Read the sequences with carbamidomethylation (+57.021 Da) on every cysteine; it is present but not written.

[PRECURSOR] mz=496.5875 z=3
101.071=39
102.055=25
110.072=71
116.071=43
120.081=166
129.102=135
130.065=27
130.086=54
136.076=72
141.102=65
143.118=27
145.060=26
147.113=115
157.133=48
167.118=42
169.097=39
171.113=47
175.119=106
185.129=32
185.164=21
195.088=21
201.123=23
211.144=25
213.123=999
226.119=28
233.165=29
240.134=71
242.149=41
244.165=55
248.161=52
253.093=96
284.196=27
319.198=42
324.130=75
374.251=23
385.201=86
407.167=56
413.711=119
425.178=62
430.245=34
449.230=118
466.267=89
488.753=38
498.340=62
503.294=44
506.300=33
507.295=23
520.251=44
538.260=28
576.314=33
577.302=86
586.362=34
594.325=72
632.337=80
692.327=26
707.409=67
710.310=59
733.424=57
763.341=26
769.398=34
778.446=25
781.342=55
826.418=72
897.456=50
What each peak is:
y1+: 147.113
y2+: 248.161
y3+: 319.198
y4+: 466.267
y5+: 594.325
y6+: 707.409
y7+: 778.446
b2+: 253.093
b3+: 324.130
b4+: 425.178
b5+: 538.260
b7+: 710.310
b8+: 781.342
y1-H2O+: 129.102
y1-NH3+: 130.086
y2-NH3++: 116.071
y5-H2O+: 576.314
y5-NH3+: 577.302
b4-H2O+: 407.167
b5-H2O+: 520.251
b8-H2O+: 763.341
GAL internal: 242.149
immonium Q: 101.071
immonium H: 110.072
immonium F: 120.081
Ranked matches:
1) DHATLN(+0.98)GALQFATK (confidence 0.99)
PTMs: deamidation on N6; Precursor mass error: -0.6 ppm; Intensity explained: 37%; Protein match: DDB1- and CUL4-associated factor 16 (DCAF16, Q9NXF7); Position in protein: 137-150; Organism: Homo sapiens; Stretches of unproven order: D1-H2, N6-G7

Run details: Sample species: Homo sapiens. Sample conditions: strain: primary erythroid progenitor (CFU-E) cells; material: whole cell lysate; clinical group: healthy donor; treatment: unstimulated, growth factor deprived; method: label-free LC-MS/MS, Q Exactive. Protease: trypsin. Dissociation method: HCD.